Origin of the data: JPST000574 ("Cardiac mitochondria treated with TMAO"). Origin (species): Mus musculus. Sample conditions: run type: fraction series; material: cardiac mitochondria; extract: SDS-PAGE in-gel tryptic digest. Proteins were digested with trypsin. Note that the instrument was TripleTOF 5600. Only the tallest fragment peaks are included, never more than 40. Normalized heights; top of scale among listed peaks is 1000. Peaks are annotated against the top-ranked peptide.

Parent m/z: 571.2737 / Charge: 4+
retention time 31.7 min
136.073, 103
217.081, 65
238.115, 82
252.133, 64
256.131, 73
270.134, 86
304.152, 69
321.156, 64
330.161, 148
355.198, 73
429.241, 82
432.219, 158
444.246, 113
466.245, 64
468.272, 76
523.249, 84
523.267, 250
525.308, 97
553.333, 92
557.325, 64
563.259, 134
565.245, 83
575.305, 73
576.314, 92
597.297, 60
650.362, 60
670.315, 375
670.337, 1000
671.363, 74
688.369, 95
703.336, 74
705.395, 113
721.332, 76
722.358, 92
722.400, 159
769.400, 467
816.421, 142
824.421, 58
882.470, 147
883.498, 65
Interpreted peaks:
432.219 y3
563.259 y4
721.332 y6
525.308 b6
688.369 b7
816.421 b8
136.073 imm Y
Potential peptides:
1) IPSAVGYQPTLATDM(+15.99)GTMQER: very likely
Calculated monoisotopic mass: 2281.0719 Da
Precursor mass error: -2.7 ppm
Intensity explained: 15%
Backbone bonds with an ion: 6 of 20
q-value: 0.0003
Protein: ATP synthase F(1) complex catalytic subunit beta, mitochondrial (Atp5f1b, P56480)
Position in protein: 325-345